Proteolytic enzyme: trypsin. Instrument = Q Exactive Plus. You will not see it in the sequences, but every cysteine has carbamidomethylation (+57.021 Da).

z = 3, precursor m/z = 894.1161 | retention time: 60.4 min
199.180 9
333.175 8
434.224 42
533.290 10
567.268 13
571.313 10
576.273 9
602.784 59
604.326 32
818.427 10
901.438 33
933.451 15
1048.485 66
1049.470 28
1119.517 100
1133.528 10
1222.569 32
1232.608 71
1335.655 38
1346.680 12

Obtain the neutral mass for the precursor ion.
Take the m/z, subtract 1.00728, multiply what remains by 3, and you get 2679.326 Da.

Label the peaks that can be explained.
333.175 = y(3) | 434.224 = y(4) | 533.290 = y(5) | 567.268 = b(10)-H2O²⁺ | 571.313 = b(5) | 576.273 = b(10)²⁺ | 602.784 = b(11)-H2O²⁺ | 604.326 = y(6) | 818.427 = y(8) | 901.438 = b(8) | 933.451 = y(9) | 1048.485 = y(10) | 1119.517 = y(11) | 1133.528 = b(10)-H2O | 1222.569 = b(11) | 1232.608 = y(12) | 1335.655 = b(12)

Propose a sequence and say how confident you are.
[Acetyl]-SKAELACVYSALILADDDVAVTGEK (98%)

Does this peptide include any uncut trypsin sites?
1, namely after K2.

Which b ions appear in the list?
b5, b8, b10, b11 and b12.

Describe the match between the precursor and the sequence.
The computed m/z is 894.1177; the error is therefore -1.8 ppm.